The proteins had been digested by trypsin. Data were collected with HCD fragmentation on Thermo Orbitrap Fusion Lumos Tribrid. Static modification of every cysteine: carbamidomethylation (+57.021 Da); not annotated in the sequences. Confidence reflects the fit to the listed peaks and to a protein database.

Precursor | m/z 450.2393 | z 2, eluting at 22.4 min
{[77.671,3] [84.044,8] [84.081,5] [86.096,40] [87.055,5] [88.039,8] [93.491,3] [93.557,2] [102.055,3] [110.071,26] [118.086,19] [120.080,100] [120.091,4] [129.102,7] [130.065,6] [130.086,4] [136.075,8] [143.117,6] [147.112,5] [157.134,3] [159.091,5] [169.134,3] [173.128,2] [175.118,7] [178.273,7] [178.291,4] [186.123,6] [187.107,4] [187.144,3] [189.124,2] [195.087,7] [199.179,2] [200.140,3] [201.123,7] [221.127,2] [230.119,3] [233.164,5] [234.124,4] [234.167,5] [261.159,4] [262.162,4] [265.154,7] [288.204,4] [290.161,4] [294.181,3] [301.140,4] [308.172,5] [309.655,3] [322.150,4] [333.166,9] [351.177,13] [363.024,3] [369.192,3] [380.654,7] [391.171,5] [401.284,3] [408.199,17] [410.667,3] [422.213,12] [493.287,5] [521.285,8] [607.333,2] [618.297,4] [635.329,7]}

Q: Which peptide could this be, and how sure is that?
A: NVHGINFV (high)

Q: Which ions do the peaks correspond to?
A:
imm F 120.080
imm L/I 86.096
imm H 110.071
y1 118.086
b4 408.199
b3 351.177
internal HGIN 422.213
b3-H2O 333.166
b5 521.285
internal HG 195.087
y2 265.154
b6 635.329
a2 186.123
internal HGI 308.172
a1 87.055
b4-NH3 391.171
a5 493.287
b6-NH3 618.297
b6-NH3 2+ 309.655
a6 607.333

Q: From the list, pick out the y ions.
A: y1 and y2.

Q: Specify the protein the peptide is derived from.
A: Dipeptidyl peptidase 1 (CTSC, P53634), residues 239 to 246.

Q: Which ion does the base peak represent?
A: Assignment for m/z 120.080: imm F, i.e. the immonium ion of phenylalanine.